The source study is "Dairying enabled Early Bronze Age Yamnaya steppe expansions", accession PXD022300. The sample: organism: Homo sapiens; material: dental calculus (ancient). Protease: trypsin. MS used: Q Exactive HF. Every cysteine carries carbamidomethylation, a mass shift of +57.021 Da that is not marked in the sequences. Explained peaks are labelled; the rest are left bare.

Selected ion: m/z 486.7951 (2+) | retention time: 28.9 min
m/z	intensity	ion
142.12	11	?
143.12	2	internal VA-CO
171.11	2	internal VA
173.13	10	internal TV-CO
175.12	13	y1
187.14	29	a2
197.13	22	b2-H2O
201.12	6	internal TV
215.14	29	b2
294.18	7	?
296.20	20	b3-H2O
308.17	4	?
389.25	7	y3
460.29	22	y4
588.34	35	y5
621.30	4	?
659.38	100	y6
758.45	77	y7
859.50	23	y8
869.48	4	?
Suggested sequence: LTVAQATIR
Reliability: confident
PTMs: none
Matched intensity: 93%
Measured neutral mass: 971.576 Da